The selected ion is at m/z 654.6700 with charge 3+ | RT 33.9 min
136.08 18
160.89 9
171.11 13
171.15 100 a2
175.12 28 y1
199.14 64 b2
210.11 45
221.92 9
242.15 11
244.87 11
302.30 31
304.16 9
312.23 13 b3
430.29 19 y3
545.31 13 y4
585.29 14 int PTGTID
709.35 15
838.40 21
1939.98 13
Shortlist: {"VVISPTGTIDGDFDDVRR": 0.90}
Mods: none | Theoretical neutral mass: 1960.9854 Da | Precursor error: +1.4 ppm | Bond coverage: 5 of 17 | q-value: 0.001 | Protein match: Cytosol aminopeptidase domain-containing protein (G6F51_003180, A0A9P6YJE4) | Protein positions: 75-92 | Taxon: Rhizopus oryzae | Measured neutral mass: 1960.988 Da | Residues the ladder does not order: S4-D14, V16-R17

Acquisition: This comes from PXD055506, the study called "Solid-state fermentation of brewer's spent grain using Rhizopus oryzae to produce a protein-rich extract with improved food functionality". Organisms in this study: Hordeum vulgare and Rhizopus arrhizus. Recorded for this sample: treatment: solid-state fermentation with Rhizopus oryzae; material: brewer's spent grain. Peptides were generated by digestion with trypsin. Data were collected with HCD fragmentation on Q Exactive HF.